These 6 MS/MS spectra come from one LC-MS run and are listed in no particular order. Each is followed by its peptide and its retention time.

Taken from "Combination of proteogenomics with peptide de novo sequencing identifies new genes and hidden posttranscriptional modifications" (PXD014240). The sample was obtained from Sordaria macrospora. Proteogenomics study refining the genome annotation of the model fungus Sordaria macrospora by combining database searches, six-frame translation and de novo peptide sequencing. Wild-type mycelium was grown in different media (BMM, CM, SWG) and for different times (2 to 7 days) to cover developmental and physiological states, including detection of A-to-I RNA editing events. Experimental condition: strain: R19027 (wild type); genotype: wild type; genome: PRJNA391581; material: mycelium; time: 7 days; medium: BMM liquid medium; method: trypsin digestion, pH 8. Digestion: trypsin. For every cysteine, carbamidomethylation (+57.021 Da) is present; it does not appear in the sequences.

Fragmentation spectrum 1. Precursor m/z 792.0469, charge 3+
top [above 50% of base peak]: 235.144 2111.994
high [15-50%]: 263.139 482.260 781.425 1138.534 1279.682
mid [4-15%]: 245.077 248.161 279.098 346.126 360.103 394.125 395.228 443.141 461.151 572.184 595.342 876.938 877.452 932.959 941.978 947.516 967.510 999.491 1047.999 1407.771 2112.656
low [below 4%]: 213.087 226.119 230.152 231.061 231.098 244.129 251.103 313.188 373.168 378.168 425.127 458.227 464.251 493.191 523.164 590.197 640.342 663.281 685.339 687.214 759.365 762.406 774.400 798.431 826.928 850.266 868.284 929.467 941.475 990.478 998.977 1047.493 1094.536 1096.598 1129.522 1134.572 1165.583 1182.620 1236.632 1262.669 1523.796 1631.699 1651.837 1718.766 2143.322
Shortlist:
* VYDDETEDKPSKWWLSFTK (99%)
Peak labels: y2 (248.16), y3 (395.23), y4 (482.26), y5 (595.34), y6 (781.43), y7 (967.51), y9 (1182.62), y10 (1279.68), y10++ (640.34), y11 (1407.77), y13 (1651.84), y14++ (876.94), y15++ (941.48), y16++ (998.98), y17 (2111.99), b2 (263.14), b3 (378.17), b4 (493.19), y2-H2O (230.15), y4-H2O (464.25), y9-NH3 (1165.58), y10-NH3 (1262.67), y15-NH3++ (932.96), y16-NH3++ (990.48), y17-H2O++ (1047.49), y17-NH3++ (1048.00), y18-NH3++ (1129.52), a2 (235.14), int. ET-H2O (213.09), int. DD (231.06), int. ET (231.10), int. DK (244.13), int. DE (245.08), int. YD-CO (251.10), int. YD (279.10), int. KPS (313.19), int. DET (346.13), int. DDE (360.10), int. EDK (373.17), int. YDD (394.13), int. DDET (461.15), int. YDDE (523.16), int. PSKWW (685.34), int. PSKWWL (798.43)
Elution time: 58.6 minutes

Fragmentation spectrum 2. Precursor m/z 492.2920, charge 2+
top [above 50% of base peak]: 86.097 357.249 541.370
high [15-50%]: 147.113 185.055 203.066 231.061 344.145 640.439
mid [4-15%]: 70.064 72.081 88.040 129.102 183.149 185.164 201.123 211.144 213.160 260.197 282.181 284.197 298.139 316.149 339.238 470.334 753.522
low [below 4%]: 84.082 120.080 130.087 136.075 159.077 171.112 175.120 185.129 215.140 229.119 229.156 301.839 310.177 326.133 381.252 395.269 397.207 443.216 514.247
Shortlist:
* DDLVALPLK (99%)
Peak labels: y1 (147.11), y2 (260.20), y3 (357.25), y4 (470.33), y5 (541.37), y6 (640.44), y7 (753.52), b2 (231.06), b3 (344.15), b4 (443.22), b5 (514.25), y1-H2O (129.10), y1-NH3 (130.09), y3-H2O (339.24), b3-H2O (326.13), a1 (88.04), a2 (203.07), a3 (316.15), int. VA (171.11), int. LP-CO (183.15), int. AL (185.13), int. LV-CO (185.16), int. DL-CO (201.12), int. LP (211.14), int. LV (213.16), int. DL (229.12), int. ALP (282.18), int. LVA (284.20), int. VALP (381.25), Imm-P (70.06), Imm-V (72.08), Imm-K-NH3 (84.08), Imm-L/I (86.10)
Elution time: 63.5 minutes

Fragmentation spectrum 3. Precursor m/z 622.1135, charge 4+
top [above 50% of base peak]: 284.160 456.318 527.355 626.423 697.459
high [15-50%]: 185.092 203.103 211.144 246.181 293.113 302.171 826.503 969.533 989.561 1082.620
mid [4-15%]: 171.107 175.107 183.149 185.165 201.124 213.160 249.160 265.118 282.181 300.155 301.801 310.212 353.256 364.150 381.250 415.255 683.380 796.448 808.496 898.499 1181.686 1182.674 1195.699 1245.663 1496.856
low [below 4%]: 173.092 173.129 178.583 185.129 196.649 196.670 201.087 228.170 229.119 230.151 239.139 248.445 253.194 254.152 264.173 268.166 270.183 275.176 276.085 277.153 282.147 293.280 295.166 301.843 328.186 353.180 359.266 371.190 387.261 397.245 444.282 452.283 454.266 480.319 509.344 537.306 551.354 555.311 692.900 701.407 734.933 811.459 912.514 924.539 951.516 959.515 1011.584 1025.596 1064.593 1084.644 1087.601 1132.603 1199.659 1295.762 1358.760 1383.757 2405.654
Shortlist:
* TTVLGTKPSKADIAIYEAVAPLVK (99%)
Peak labels: y2 (246.18), y3 (359.27), y4 (456.32), y5 (527.36), y6 (626.42), y7 (697.46), y8 (826.50), y9 (989.56), b2 (203.10), b3 (302.17), b4 (415.26), b11 (1084.64), b12 (1199.66), b15 (1496.86), y2-H2O (228.17), y8-H2O (808.50), b2-H2O (185.09), b3-H2O (284.16), b4-H2O (397.25), b5-H2O (454.27), b6-H2O (555.31), a2 (175.11), a4 (387.26), int. EA-CO (173.09), int. TV-CO (173.13), int. PL-CO (183.15), int. IA (185.13), int. VL-CO (185.17), int. EA (201.09), int. TV (201.12), int. PL (211.14), int. VL (213.16), int. DI (229.12), int. TK (230.15), int. IY-CO (249.16), int. YE-CO (265.12), int. VAP (268.17), int. VLG (270.18), int. IY (277.15), int. APL (282.18), int. YE (293.11), int. ADI (300.16), int. PLV (310.21), int. YEA (364.15), int. ADIA (371.19), int. VAPL (381.25)
Elution time: 67.5 minutes

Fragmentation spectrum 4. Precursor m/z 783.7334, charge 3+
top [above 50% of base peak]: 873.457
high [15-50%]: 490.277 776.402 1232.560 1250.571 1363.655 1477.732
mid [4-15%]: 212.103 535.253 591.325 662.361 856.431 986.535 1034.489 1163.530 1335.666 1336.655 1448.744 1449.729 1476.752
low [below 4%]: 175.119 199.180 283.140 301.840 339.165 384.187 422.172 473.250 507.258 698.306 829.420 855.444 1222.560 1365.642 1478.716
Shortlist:
* [Gln->pyro-Glu]-QYFIIRDDESILPNATPFAR (99%)
Peak labels: y1 (175.12), y4 (490.28), y5 (591.33), y6 (662.36), y7 (776.40), y8 (873.46), y9 (986.54), b3 (422.17), b4 (535.25), b8 (1034.49), b9 (1163.53), b10 (1250.57), b11 (1363.66), b12 (1476.75), y4-NH3 (473.25), y8-H2O (855.44), y8-NH3 (856.43), b10-H2O (1232.56), a4 (507.26), a12 (1448.74), int. PN (212.10), int. PNA (283.14), int. PNAT (384.19)
Elution time: 96.3 minutes

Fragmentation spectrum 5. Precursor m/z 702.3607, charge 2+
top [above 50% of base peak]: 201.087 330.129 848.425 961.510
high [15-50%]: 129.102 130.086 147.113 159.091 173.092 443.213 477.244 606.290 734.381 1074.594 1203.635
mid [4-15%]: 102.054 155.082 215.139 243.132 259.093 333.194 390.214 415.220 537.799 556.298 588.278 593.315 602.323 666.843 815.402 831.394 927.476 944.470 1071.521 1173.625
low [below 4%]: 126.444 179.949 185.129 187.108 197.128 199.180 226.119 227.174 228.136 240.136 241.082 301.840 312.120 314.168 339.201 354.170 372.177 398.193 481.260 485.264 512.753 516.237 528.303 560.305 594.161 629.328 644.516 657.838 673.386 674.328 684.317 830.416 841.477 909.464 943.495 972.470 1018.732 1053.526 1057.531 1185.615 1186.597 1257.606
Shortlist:
* AEEILNKESGWK (99%)
Peak labels: y1 (147.11), y2 (333.19), y3 (390.21), y4 (477.24), y5 (606.29), y6 (734.38), y7 (848.43), y8 (961.51), y8++ (481.26), y9 (1074.59), y9++ (537.80), y10 (1203.64), y10++ (602.32), y11++ (666.84), b2 (201.09), b3 (330.13), b4 (443.21), b5 (556.30), b8 (927.48), b10 (1071.52), b11 (1257.61), y1-H2O (129.10), y1-NH3 (130.09), y5-H2O (588.28), y7-H2O (830.42), y7-NH3 (831.39), y8-H2O (943.50), y10-H2O (1185.62), y10-H2O++ (593.32), y11-H2O++ (657.84), b3-H2O (312.12), b8-H2O (909.46), b10-H2O (1053.53), a2 (173.09), a4 (415.22), a5 (528.30), int. IL-CO (199.18), int. EI-CO (215.14), int. IL (227.17), int. LN (228.14), int. EE-H2O (241.08), int. EI (243.13), int. EE (259.09), int. EEI (372.18), int. EEIL (485.26), Imm-E (102.05), Imm-W (159.09)
Elution time: 24.3 minutes

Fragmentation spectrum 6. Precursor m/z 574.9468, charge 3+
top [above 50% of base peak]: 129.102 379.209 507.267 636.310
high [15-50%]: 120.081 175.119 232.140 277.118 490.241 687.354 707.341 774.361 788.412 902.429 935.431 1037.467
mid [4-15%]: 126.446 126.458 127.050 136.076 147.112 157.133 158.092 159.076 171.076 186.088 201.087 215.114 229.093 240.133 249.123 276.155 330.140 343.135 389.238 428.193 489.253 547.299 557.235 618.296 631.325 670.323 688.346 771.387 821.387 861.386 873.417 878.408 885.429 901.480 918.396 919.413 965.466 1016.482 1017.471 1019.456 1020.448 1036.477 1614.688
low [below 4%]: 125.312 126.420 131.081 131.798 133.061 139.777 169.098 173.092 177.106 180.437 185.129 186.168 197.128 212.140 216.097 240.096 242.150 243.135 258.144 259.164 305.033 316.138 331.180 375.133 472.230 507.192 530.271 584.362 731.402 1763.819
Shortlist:
* KAMNELTGGNAEQFGR (99%)
Peak labels: y1 (175.12), y2 (232.14), y3 (379.21), y4 (507.27), y5 (636.31), y6 (707.34), y7 (821.39), y8 (878.41), y9 (935.43), y10 (1036.48), b3 (331.18), b6 (687.35), b9 (902.43), b10 (1016.48), y1-NH3 (158.09), y2-NH3 (215.11), y4-H2O (489.25), y4-NH3 (490.24), y5-H2O (618.30), y8-NH3 (861.39), y9-NH3 (918.40), y10-NH3 (1019.46), b4-NH3 (428.19), b5-NH3 (557.24), b6-NH3 (670.32), int. TG-CO (131.08), int. TG (159.08), int. AE-CO (173.09), int. NA (186.09), int. AE (201.09), int. TGG (216.10), int. GGN (229.09), int. EL (243.14), int. TGGN (330.14), int. MNE (375.13), Imm-F (120.08)
Elution time: 25.6 minutes